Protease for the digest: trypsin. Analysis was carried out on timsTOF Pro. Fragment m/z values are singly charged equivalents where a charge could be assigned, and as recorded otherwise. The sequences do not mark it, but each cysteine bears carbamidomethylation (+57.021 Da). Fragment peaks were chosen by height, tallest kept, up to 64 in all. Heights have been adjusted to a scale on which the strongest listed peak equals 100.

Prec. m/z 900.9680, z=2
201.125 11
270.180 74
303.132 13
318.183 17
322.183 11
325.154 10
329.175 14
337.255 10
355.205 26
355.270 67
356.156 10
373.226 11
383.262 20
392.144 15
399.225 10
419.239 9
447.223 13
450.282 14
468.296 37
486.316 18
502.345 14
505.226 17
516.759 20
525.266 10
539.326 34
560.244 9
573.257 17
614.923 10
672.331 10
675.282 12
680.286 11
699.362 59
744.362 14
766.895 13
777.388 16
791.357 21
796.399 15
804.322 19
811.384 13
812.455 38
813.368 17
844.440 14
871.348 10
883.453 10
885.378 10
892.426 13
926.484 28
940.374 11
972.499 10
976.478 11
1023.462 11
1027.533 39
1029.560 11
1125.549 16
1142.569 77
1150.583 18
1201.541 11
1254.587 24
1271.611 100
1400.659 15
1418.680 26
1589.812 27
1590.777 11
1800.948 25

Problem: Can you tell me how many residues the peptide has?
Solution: 16 residues.

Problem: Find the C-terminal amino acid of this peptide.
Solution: Lysine [K].

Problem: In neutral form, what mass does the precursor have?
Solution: 1799.921 Da, obtained as 2 × (m/z − 1.00728).

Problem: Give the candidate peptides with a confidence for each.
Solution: LVGLFEDTNLCAIHAK - 99%

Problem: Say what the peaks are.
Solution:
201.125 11 y2-NH3
270.180 74 b3
303.132 13 ?
318.183 17 int GLF
322.183 11 ?
325.154 10 ?
329.175 14 ?
337.255 10 ?
355.205 26 y3
355.270 67 a4
356.156 10 ?
373.226 11 ?
383.262 20 b4
392.144 15 int FED
399.225 10 ?
419.239 9 ?
447.223 13 int GLFE
450.282 14 y4-H2O
468.296 37 y4
486.316 18 ?
502.345 14 ?
505.226 17 ?
516.759 20 ?
525.266 10 ?
539.326 34 y5
560.244 9 ?
573.257 17 ?
614.923 10 ?
672.331 10 ?
675.282 12 ?
680.286 11 ?
699.362 59 y6
744.362 14 ?
766.895 13 ?
777.388 16 ?
791.357 21 ?
796.399 15 ?
804.322 19 ?
811.384 13 ?
812.455 38 y7
813.368 17 ?
844.440 14 y15^2+
871.348 10 ?
883.453 10 ?
885.378 10 ?
892.426 13 ?
926.484 28 y8
940.374 11 ?
972.499 10 ?
976.478 11 ?
1023.462 11 ?
1027.533 39 y9
1029.560 11 ?
1125.549 16 y10-NH3
1142.569 77 y10
1150.583 18 ?
1201.541 11 ?
1254.587 24 y11-NH3
1271.611 100 y11
1400.659 15 y12-H2O
1418.680 26 y12
1589.812 27 ?
1590.777 11 ?
1800.948 25 ?

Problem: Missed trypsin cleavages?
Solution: No site was missed.

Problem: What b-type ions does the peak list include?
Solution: b3 and b4.

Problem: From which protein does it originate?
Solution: Histone H3.3 (H3-3A, P84243), residues 101 to 116 (other genes whose proteins hold it: 3).

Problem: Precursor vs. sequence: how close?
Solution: Calculation gives m/z 900.9693, hence an error of -1.4 ppm.